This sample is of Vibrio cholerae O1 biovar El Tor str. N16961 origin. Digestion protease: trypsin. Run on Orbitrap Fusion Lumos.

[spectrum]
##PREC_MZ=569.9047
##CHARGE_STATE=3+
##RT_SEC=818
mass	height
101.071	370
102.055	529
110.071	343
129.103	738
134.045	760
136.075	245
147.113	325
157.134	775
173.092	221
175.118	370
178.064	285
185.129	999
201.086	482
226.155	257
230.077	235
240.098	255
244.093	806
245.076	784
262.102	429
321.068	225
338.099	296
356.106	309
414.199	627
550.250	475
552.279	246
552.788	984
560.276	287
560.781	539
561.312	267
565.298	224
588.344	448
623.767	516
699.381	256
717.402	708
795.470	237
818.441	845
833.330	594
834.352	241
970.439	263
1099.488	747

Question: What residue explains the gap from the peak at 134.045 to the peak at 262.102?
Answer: Observed difference: 128.057. Matching residue: glutamine (Q). Residue mass: 128.059.

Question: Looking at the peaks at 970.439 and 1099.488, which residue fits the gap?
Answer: Measured gap 129.049 versus residue mass 129.043: a match to glutamate (E).

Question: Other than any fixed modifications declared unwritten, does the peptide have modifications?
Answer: Yes. To be listed: oxidation on M11.

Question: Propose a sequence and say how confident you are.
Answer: IANDPKSDEEM(+15.99)AEQD, probability 99%

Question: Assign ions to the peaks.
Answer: imm Q (101.071) | imm E (102.055) | y1 (134.045) | a2 (157.134) | b2 (185.129) | y2-18 (244.093) | y2-17 (245.076) | y2 (262.102) | b4 (414.199) | b10^2+ (550.250) | b11^2+ (623.767) | b9 (970.439) | b10 (1099.488)

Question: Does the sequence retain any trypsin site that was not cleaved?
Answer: 1 missed: after K6.